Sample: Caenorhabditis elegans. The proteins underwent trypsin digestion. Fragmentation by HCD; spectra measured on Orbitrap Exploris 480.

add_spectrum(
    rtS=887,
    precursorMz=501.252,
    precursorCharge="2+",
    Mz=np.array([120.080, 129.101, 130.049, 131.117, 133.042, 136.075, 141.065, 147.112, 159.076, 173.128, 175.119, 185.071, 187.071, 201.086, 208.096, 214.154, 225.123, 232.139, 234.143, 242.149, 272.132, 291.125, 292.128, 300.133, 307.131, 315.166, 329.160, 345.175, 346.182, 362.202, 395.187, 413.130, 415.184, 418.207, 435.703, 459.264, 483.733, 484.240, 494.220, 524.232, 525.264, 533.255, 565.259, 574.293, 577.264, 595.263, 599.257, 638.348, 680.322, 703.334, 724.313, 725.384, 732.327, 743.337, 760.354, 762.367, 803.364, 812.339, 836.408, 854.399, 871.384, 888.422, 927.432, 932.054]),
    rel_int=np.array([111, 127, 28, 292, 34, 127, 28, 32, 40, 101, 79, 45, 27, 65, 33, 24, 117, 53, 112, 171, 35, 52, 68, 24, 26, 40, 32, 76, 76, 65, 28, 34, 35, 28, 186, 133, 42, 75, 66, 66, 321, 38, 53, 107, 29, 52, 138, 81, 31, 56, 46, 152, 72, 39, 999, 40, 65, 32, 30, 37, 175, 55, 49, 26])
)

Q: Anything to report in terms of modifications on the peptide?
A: Negative.

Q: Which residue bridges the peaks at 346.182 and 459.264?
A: With a residue mass of 113.084, leucine or isoleucine (L/I) matches the gap of 113.082.

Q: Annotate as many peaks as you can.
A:
175.119  y1
232.139  y2
346.182  y3
459.264  y4
574.293  y5
703.334  y6
760.354  y7
888.422  y8
242.149  b2
871.384  y8-NH3
435.703  y8-H2O++
225.123  b2-NH3
214.154  a2
159.076  internal GE-CO
187.071  internal GE

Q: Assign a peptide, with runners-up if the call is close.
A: LQGEDLNGR
ID confidence: almost certain

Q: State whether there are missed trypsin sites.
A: Missed cleavages: none.

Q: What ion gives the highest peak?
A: Assignment for m/z 760.354: y7, i.e. the last 7 residues (GEDLNGR), charge 1+.